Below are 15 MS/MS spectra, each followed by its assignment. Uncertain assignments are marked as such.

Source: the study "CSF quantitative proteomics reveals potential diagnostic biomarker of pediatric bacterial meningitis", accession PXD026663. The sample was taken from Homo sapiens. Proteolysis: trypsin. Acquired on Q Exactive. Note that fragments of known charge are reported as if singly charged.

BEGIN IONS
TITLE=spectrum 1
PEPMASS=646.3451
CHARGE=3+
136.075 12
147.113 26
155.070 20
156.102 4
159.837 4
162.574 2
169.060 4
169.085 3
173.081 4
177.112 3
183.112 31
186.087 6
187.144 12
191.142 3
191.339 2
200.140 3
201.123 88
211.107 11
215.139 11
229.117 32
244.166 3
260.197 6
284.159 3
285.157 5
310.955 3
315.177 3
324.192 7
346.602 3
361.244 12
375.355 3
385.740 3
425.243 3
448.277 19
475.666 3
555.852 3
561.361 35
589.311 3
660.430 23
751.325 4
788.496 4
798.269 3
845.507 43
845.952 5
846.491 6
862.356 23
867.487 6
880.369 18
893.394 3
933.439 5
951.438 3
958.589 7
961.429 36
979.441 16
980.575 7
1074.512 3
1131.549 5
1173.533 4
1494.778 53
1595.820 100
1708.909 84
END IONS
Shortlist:
1) EVLTGNDEVIGQVLSTLK + a sodium ion in place of a proton (+21.982 Da) (site open) [0.90]
Matched peaks: 1595.820 [y15]; 201.123 [a2]; 1708.909 [y16]; 1494.778 [y14]; 845.507 [y8]; 961.429 [b9-18]; 561.361 [y5]; 229.117 [b2]; 147.113 [y1]; 660.430 [y6]; 862.356 [b8-18]; 448.277 [y4]; 880.369 [b8]; 979.441 [b9]; 187.144 [internal LT-28]; 361.244 [y3]; 215.139 [internal LT]; 211.107 [b2-18]; 324.192 [b3-18]; 958.589 [y9]; 260.197 [y2]; 186.087 [internal GQ]; 845.952 [y16-18^2]; 285.157 [internal GQV]; 751.325 [b7]; 788.496 [y7]; 951.438 [a9]; 425.243 [b4-18]; 1074.512 [b10-18]; 385.740 [y7-18^2]

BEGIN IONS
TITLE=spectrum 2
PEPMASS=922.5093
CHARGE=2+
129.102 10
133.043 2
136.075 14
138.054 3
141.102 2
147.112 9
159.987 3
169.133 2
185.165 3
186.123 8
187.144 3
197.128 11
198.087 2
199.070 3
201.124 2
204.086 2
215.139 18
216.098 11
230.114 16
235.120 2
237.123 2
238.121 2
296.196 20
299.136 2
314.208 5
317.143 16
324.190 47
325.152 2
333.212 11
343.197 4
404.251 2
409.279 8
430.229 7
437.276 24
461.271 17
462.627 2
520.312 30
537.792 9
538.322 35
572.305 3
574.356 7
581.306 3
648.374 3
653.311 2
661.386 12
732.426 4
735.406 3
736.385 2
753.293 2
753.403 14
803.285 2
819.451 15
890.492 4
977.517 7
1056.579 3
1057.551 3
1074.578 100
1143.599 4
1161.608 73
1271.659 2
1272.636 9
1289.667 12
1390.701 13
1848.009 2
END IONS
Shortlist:
1) QLVLTQSPSASASLGASVK [0.99]
Matched peaks: 1074.578 [y12]; 1161.608 [y13]; 324.190 [b3-17]; 538.322 [b5-17]; 437.276 [b4-17]; 296.196 [internal VLT-18]; 215.139 [internal LT]; 461.271 [y5]; 317.143 [internal TQS]; 230.114 [internal TQ]; 819.451 [y9]; 1289.667 [y14]; 661.386 [y7]; 216.098 [internal QS]; 333.212 [y3]; 197.128 [internal LT-18]; 129.102 [y1-18]; 1272.636 [y14-17]; 537.792 [y12^2]; 147.112 [y1]; 977.517 [y11]; 430.229 [internal LTQS]; 574.356 [y6]; 314.208 [internal VLT]; 890.492 [y10]; 343.197 [internal LTQ]; 1143.599 [y13-18]; 732.426 [y8]; 581.306 [y13^2]; 572.305 [y13-18^2]; 1057.551 [y12-17]; 187.144 [internal LT-28]; 1271.659 [y14-18]; 198.087 [internal QS-18]; 299.136 [internal TQS-18]; 201.124 [internal SL]; 404.251 [y4]

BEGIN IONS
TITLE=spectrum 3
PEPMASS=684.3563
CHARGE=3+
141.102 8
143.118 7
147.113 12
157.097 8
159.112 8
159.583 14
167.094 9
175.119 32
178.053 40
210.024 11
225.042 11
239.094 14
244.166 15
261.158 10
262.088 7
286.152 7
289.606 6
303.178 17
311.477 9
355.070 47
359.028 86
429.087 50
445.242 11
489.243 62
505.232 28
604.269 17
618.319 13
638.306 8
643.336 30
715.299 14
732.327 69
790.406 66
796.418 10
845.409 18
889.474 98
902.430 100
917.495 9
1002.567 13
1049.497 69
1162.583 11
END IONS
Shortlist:
1) [Carbamidomethyl]-KVEGTAFVIFGIQDGEQR [0.30]
2) K[Carbamidomethyl]VEGTAFVIFGIQDGEQR [0.30]
3) KVE[Carbamidomethyl]GTAFVIFGIQDGEQR [0.10]
The doubt is over which residue is modified.
Matched peaks (best match): 902.430 [y8]; 889.474 [b8]; 732.327 [y6]; 1049.497 [y9]; 790.406 [b7]; 489.243 [y4]; 175.119 [y1]; 643.336 [b6]; 845.409 [y7]; 303.178 [y2]; 604.269 [y5]; 715.299 [y6-17]; 1002.567 [b9]; 1162.583 [y10]; 445.242 [b8^2]; 261.158 [internal IF]; 286.152 [y2-17]

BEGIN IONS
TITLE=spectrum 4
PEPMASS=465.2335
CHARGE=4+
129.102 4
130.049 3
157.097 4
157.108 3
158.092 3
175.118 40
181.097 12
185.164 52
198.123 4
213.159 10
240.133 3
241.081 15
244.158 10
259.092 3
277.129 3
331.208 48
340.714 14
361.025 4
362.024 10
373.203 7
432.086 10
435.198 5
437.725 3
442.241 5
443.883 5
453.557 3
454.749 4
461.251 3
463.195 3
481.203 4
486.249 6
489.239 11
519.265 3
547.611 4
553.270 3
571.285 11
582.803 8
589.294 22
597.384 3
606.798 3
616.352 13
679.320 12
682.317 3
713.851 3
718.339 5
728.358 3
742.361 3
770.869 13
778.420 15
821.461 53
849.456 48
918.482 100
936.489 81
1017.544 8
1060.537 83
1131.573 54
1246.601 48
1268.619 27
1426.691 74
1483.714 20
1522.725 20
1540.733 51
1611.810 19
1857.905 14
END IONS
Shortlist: unknown

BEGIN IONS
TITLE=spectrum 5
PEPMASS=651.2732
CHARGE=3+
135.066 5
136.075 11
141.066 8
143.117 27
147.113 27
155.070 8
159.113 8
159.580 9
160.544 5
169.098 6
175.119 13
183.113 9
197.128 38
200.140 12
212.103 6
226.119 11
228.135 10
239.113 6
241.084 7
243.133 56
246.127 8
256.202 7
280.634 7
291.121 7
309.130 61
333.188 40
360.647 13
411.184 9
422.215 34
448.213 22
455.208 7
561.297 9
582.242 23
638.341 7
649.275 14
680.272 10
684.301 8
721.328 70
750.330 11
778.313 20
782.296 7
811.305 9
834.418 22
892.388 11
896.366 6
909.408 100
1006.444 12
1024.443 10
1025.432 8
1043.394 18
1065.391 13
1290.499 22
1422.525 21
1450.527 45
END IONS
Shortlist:
1) NGHIC[Carbamidomethyl]C[Carbamidomethyl]SVDPQC[Carbamidomethyl]LQEL with a sodium ion in place of a proton (+21.982 Da); the site is not settled [0.40]
Matched peaks: 909.408 [y7]; 309.130 [b3]; 422.215 [b4]; 582.242 [b5]; 778.313 [internal PQC[Carbamidomethyl]LQE[Cation:Na]]; 1043.394 [b9]; 1006.444 [y8-18]; 892.388 [y7-17]; 1024.443 [y8]; 811.305 [b7-18]; 411.184 [y3]; 155.070 [b3^2]; 684.301 [y5]; 291.121 [b3-18]

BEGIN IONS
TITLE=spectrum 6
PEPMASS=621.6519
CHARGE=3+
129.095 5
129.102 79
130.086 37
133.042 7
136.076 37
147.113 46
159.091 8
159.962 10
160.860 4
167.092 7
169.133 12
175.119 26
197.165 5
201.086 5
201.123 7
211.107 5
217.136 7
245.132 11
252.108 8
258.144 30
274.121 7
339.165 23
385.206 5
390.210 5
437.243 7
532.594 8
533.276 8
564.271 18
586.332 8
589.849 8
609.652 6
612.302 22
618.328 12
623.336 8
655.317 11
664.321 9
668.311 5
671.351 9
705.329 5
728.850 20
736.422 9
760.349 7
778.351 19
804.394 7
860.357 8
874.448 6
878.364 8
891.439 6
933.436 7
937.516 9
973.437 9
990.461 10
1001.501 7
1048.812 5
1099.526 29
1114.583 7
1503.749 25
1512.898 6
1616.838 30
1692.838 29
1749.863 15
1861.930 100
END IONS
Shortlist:
1) LGPH[Carbamidomethyl]AGDVEGHLSFLEK [0.35]
2) [Carbamidomethyl]-LGPHAGDVEGHLSFLEK [0.30]
3) LGPHAGD[Carbamidomethyl]VEGHLSFLEK [0.05]
The doubt is over which residue is modified.
Matched peaks (best match): 129.102 [y1-18]; 147.113 [y1]; 130.086 [y1-17]; 258.144 [y2-18]; 1692.838 [y15]; 728.850 [b14-18^2]; 564.271 [b11^2]; 1749.863 [y16]; 655.317 [b13-18^2]; 990.461 [b10]; 736.422 [y6]; 664.321 [b13^2]; 623.336 [y5]; 532.594 [y14^3]; 533.276 [b5]; 933.436 [b9]; 437.243 [y7^2]; 804.394 [b8]; 705.329 [b7]

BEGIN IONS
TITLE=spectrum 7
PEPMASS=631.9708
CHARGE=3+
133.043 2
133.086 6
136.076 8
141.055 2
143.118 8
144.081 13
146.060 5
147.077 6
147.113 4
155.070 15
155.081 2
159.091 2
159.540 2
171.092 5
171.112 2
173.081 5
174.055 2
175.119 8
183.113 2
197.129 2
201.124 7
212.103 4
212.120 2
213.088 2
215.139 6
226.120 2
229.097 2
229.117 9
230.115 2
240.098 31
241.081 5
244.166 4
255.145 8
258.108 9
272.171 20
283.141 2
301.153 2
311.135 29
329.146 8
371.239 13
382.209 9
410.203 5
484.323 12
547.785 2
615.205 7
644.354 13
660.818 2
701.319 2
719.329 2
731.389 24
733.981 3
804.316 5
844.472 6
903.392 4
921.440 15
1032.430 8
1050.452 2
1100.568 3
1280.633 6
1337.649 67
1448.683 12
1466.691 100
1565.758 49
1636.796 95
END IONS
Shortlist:
1) EQAVEGGEVELSC[Carbamidomethyl]LVPR and a sodium ion in place of a proton (+21.982 Da), position not fixed by the fragments [0.90]
Matched peaks: 1466.691 [y13]; 1636.796 [y15]; 1337.649 [y12]; 1565.758 [y14]; 240.098 [b2-18]; 311.135 [b3-18]; 731.389 [y6]; 272.171 [y2]; 644.354 [y5]; 371.239 [y3]; 484.323 [y4]; 1448.683 [y13-18]; 258.108 [b2]; 229.117 [internal VE]; 255.145 [y2-17]; 1032.430 [b10-18]; 175.119 [y1]; 329.146 [b3]; 143.118 [internal AV-28]; 201.124 [internal LS]; 1280.633 [y11]; 844.472 [y7]; 241.081 [b2-17]; 410.203 [b4-18]; 230.115 [a2]; 183.113 [internal LS-18]; 171.112 [internal AV]; 301.153 [a3]; 133.043 [immonium C(cam)]; 547.785 [y9^2]; 660.818 [y12-17^2]; 197.129 [internal VP]

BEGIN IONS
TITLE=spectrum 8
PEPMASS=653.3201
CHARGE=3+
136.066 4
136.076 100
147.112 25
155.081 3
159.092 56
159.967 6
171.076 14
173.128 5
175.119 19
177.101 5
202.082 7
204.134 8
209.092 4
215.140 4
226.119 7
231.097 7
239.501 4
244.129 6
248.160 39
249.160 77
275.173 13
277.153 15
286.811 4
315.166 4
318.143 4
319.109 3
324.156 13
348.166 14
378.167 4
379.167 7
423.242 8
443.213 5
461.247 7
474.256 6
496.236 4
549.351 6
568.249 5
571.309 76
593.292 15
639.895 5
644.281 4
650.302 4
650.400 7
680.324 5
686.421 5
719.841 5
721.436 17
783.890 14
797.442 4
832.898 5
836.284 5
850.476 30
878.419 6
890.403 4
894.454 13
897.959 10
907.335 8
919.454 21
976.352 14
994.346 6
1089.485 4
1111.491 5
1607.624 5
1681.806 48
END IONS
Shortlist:
1) YLDKTEQWSTLPPETK, carrying a sodium ion in place of a proton (+21.982 Da) at an undetermined site [0.90]
Matched peaks: 136.076 [immonium Y]; 249.160 [a2]; 159.092 [immonium W]; 1681.806 [y14]; 248.160 [y2]; 147.112 [y1]; 593.292 [y5]; 277.153 [b2]; 783.890 [y13^2]; 894.454 [y8]; 897.959 [y15^2]; 231.097 [internal TE]; 244.129 [internal DK]; 878.419 [b7]; 719.841 [y12^2]; 832.898 [y14-17^2]; 496.236 [y4]; 215.140 [internal TL]

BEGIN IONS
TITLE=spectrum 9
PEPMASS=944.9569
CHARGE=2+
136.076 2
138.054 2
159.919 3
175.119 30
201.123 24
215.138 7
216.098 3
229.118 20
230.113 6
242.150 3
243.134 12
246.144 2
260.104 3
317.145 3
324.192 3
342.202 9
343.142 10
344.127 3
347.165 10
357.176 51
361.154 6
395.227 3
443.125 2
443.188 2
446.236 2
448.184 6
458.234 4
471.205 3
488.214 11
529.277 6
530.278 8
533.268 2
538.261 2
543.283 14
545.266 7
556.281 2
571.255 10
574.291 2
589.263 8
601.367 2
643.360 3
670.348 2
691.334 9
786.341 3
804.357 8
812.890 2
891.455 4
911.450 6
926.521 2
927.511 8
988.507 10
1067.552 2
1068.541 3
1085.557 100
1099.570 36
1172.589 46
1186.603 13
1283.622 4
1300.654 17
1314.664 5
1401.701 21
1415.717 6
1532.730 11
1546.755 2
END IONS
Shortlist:
1) DIQMTQTPSSLSAS[Dehydrated]LGDR [0.30]
Matched peaks: 357.176 [b3]; 1172.589 [y12]; 175.119 [y1]; 201.123 [a2]; 1401.701 [y14]; 229.118 [b2]; 1300.654 [y13]; 488.214 [b4]; 1532.730 [y15]; 343.142 [internal QMT-18]; 347.165 [y3]; 571.255 [b5-18]; 589.263 [b5]; 230.113 [internal TQ]; 361.154 [internal QMT]; 529.277 [y5]; 1283.622 [y13-17]; 260.104 [internal QM]; 242.150 [internal IQ]

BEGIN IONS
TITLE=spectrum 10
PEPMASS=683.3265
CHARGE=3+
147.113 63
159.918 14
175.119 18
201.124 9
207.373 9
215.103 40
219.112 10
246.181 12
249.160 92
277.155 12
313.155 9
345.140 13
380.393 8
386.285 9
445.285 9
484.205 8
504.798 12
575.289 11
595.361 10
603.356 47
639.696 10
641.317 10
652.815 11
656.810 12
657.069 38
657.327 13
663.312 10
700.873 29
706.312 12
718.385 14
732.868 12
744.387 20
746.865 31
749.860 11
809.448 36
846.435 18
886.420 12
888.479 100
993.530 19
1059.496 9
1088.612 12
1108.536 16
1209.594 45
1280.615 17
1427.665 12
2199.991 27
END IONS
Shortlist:
1) LYGSEAFATDFQDS[Formyl]AAAKK [0.75]
2) LYGSEAFATDFQDSAAAK[Formyl]K [0.05]
The doubt is over which residue is modified.
Matched peaks (best match): 249.160 [a2]; 147.113 [y1]; 603.356 [y6]; 1209.594 [y11]; 846.435 [y8]; 1280.615 [y12]; 1108.536 [y10]; 718.385 [y7]; 345.140 [internal GSEA]; 886.420 [y17^2]; 277.155 [b2]; 1427.665 [y13]; 749.860 [y14^2]

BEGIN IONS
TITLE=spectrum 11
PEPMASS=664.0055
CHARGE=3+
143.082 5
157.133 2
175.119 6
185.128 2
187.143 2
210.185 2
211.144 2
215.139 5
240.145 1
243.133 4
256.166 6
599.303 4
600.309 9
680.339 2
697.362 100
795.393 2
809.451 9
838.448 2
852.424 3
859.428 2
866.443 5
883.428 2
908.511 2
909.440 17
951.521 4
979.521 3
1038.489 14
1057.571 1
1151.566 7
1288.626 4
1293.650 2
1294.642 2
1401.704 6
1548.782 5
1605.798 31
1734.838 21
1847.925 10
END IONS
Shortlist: not identified

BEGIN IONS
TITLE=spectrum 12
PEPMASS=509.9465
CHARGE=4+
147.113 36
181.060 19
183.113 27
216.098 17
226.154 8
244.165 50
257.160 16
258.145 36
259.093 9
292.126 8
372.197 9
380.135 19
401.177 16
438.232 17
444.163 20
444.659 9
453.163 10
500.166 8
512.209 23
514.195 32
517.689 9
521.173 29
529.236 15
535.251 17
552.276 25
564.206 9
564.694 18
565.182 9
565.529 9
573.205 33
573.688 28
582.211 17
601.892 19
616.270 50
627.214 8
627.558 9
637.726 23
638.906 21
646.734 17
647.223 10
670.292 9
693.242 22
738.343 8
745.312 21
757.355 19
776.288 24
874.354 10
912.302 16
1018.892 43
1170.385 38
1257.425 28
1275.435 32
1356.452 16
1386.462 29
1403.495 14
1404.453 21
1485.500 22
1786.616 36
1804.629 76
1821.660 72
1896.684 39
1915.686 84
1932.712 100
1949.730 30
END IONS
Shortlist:
1) SQREDEEEEEGENYQK, carrying a calcium ion in place of two protons (+37.947 Da) at an undetermined site [0.90]
Matched peaks: 1932.712 [y15-17]; 1804.629 [y14-17]; 1821.660 [y14]; 616.270 [b5]; 258.145 [y2-17]; 147.113 [y1]; 573.205 [y9-18^2]; 1275.435 [y10-17]; 1949.730 [y15]; 573.688 [y9-17^2]; 552.276 [y4]; 637.726 [y10-18^2]; 1485.500 [b12]; 745.312 [b6]; 1404.453 [y11-17]; 444.163 [y7-18^2]; 582.211 [y9^2]; 535.251 [y4-17]; 646.734 [y10^2]; 438.232 [y3]; 216.098 [b2]; 401.177 [internal RED]; 257.160 [y2-18]; 1356.452 [b11]; 529.236 [internal QRED]; 1403.495 [y11-18]; 453.163 [y7^2]; 874.354 [b7]; 372.197 [b3]; 444.659 [y7-17^2]; 259.093 [internal EE]; 517.689 [y8^2]; 292.126 [internal YQ]; 738.343 [y6]

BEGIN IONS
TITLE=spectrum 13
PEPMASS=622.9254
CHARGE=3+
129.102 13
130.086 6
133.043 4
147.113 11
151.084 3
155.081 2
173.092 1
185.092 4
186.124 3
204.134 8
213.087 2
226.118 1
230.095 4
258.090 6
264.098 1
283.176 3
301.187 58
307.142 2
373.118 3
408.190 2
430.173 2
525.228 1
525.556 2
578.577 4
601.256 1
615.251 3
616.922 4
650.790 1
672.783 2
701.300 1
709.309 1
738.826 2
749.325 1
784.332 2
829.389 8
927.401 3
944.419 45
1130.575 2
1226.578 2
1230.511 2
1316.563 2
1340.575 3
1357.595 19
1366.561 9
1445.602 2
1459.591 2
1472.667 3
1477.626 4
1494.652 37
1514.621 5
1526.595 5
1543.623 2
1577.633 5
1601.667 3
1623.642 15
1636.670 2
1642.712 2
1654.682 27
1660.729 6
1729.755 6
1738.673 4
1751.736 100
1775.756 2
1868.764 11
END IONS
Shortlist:
1) DPC[Carbamidomethyl]HGVTC[Carbamidomethyl]RPQETC[Carbamidomethyl]K and a sodium ion in place of a proton (+21.982 Da), position not fixed by the fragments [0.90]
Matched peaks: 1751.736 [y14]; 1494.652 [y12]; 1654.682 [y13]; 1357.595 [y11]; 129.102 [y1-18]; 147.113 [y1]; 258.090 [internal PC[Carbamidomethyl]]; 130.086 [y1-17]; 133.043 [immonium C(cam)]; 1477.626 [y12-17]; 185.092 [a2]; 230.095 [internal PC[Carbamidomethyl]-28]; 616.922 [precursor-18^3]; 1340.575 [y11-17]; 373.118 [b3]; 1459.591 [b12]; 1636.670 [y13-18]; 738.826 [y12-18^2]; 213.087 [b2]; 307.142 [y2]; 784.332 [y6]; 408.190 [y3]; 601.256 [y9^2]; 650.790 [y10^2]; 226.118 [internal PQ]

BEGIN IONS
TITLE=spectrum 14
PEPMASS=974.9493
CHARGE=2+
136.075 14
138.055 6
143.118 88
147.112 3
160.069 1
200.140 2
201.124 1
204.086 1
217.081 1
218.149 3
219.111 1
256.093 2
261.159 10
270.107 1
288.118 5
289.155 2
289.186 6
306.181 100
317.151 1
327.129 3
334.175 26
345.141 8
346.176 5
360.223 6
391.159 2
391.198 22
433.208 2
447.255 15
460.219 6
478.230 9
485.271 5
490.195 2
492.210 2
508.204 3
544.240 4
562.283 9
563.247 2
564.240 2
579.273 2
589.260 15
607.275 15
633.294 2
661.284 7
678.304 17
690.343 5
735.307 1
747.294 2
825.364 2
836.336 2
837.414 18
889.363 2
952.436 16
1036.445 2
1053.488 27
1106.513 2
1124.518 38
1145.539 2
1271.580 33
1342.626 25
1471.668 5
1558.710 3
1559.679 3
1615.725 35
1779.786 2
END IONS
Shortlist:
1) [Carbamidomethyl]-LYGSEAFATDFQDSAAAK [0.65]
Matched peaks: 306.181 [a2]; 143.118 [a1]; 1124.518 [y11]; 1615.725 [y16]; 1271.580 [y12]; 1053.488 [y10]; 334.175 [b2]; 1342.626 [y13]; 391.198 [b3]; 837.414 [y8]; 678.304 [b6]; 952.436 [y9]; 607.275 [b5]; 589.260 [b5-18]; 447.255 [y5]; 136.075 [immonium Y]; 478.230 [b4]; 562.283 [y6]; 345.141 [internal GSEA]; 289.186 [y3]; 460.219 [b4-18]; 360.223 [y4]; 288.118 [internal SEA]; 1471.668 [y14]; 690.343 [y7]; 147.112 [y1]; 218.149 [y2]; 1558.710 [y15]; 1036.445 [y10-17]; 579.273 [a5]; 825.364 [b7]; 492.210 [internal TDFQ]; 1106.513 [y11-18]; 200.140 [y2-18]; 391.159 [internal DFQ]; 270.107 [internal SEA-18]; 201.124 [y2-17]; 217.081 [internal SE]; 219.111 [internal AF]

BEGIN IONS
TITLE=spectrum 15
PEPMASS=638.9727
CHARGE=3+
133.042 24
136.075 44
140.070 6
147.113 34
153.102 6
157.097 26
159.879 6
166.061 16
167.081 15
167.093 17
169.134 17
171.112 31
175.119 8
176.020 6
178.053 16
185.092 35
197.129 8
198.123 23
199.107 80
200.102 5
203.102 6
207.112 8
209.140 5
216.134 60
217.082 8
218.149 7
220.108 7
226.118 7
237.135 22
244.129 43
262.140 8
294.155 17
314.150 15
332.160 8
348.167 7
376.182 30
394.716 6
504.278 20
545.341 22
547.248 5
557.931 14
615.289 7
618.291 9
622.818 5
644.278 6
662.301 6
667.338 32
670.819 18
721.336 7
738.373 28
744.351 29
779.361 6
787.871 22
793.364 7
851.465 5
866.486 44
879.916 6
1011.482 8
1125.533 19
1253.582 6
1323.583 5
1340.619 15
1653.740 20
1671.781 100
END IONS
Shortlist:
1) [Carbamidomethyl]-VSPSFSQNC[Carbamidomethyl]LAYKNDK [0.85]
Matched peaks: 1671.781 [y14]; 216.134 [a2]; 136.075 [immonium Y]; 244.129 [b2]; 185.092 [internal SP]; 147.113 [y1]; 667.338 [y5]; 376.182 [y3]; 744.351 [y12^2]; 738.373 [y6]; 157.097 [b1]; 133.042 [immonium C(cam)]; 787.871 [y13^2]; 1653.740 [b14]; 504.278 [y4]; 1125.533 [y9]; 670.819 [y11^2]; 314.150 [internal PSF-18]; 167.081 [internal SP-18]; 1340.619 [y11]; 557.931 [y14^3]; 618.291 [y10-18^2]; 1011.482 [y8]; 262.140 [y2]; 332.160 [internal PSF]; 226.118 [b2-18]; 662.301 [y11-17^2]; 779.361 [y13-17^2]; 1253.582 [y10]; 879.916 [y15^2]; 1323.583 [y11-17]; 547.248 [internal PSFSQ]; 851.465 [y7]